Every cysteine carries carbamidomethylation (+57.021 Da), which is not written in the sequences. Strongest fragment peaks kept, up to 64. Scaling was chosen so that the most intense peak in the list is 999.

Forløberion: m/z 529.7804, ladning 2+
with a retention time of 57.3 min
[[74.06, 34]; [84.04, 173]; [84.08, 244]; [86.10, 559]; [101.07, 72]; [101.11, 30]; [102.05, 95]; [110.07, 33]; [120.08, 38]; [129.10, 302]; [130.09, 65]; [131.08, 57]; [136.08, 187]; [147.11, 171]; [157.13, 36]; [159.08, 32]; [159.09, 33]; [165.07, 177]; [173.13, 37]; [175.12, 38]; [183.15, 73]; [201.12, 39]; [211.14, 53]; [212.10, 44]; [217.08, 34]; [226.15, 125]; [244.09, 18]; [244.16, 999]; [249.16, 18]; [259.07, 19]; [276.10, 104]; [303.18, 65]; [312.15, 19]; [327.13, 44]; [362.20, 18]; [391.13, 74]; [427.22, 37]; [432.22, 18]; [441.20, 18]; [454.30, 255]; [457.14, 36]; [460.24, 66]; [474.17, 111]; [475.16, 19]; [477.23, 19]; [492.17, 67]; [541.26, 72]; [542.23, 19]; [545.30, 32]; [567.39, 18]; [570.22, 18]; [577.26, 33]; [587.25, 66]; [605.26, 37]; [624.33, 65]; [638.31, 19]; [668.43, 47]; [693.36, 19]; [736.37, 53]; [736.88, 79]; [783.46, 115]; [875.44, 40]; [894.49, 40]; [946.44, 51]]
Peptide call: M(ox)QDTIPIPK
Chance of being right: 99%
Close rivals: none
Modified residues: oxidation on M1
Precursor mass error: -1.4 ppm
Backbone bonds with an ion: 6 of 8
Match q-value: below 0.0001
Source protein: phosphoenolpyruvate carboxykinase (GTP) (MEDL_62346, A0A8S3VAP4)
Protein's organism: Mytilus edulis
Order not shown by the fragments: M1-Q2, P6-I7
Matched peaks: [(74.06, "T immonium"), (84.04, "Q-NH3 immonium"), (84.08, "K-NH3 immonium"), (86.10, "L/I immonium"), (101.07, "Q immonium"), (101.11, "K immonium"), (129.10, "y1-H2O+"), (130.09, "y1-NH3+"), (147.11, "y1+"), (183.15, "internal IP-CO"), (211.14, "internal IP"), (212.10, "b2-CH4SO+"), (217.08, "internal DT"), (226.15, "y2-H2O+"), (244.09, "internal QD"), (244.16, "y2+"), (259.07, "b2-NH3+"), (276.10, "b2+"), (327.13, "b3-CH4SO+"), (391.13, "b3+"), (427.22, "internal DTIP"), (454.30, "y4+"), (474.17, "b4-H2O+"), (492.17, "b4+"), (541.26, "b5-CH4SO+"), (567.39, "y5+"), (577.26, "a5+"), (587.25, "b5-H2O+"), (605.26, "b5+"), (638.31, "b6-CH4SO+"), (668.43, "y6+"), (783.46, "y7+"), (894.49, "y8-NH3+")]

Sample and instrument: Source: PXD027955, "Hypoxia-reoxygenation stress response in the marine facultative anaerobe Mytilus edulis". The sample was prepared from Mytilus edulis. Sample conditions: material: digestive gland mitochondria; extract: phosphoprotein enrichment; treatment: hypoxia-reoxygenation (10 min anoxia, 15 min reoxygenation). Proteins were cut into peptides with trypsin. Instrument for these spectra: Q Exactive.